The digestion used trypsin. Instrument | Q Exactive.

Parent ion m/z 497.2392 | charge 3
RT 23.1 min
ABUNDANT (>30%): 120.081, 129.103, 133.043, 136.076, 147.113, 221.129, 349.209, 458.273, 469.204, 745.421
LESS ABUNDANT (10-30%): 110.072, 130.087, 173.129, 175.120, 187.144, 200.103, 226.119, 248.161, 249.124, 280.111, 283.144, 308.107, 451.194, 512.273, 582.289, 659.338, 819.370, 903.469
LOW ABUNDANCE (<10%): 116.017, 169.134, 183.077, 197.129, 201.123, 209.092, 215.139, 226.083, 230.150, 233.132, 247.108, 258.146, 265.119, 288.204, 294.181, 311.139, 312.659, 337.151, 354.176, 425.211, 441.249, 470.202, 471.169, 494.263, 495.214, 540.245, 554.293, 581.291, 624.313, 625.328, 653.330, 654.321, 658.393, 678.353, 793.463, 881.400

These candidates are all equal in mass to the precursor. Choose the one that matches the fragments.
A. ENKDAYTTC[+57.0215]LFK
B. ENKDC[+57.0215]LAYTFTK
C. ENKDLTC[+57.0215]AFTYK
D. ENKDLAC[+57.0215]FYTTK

D = ENKDLAC[+57.0215]FYTTK.

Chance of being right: 0.99
Assigned peaks: 120.081 immonium F, 129.103 y1-H2O, 133.043 immonium C(cam), 136.076 immonium Y, 147.113 y1, 469.204 b4-H2O, 349.209 y3, 248.161 y2, 582.289 b5-H2O, 512.273 y4, 130.087 y1-NH3, 659.338 y5, 819.370 y6, 280.111 internal C[+57.0215]F-CO, 308.107 internal C[+57.0215]F, 283.144 internal FY-CO, 653.330 b6-H2O, 230.150 y2-H2O, 494.263 y4-H2O, 226.083 b2-H2O, 354.176 b3-H2O, 247.108 internal YT-H2O, 265.119 internal YT, 471.169 internal C[+57.0215]FY, 311.139 internal FY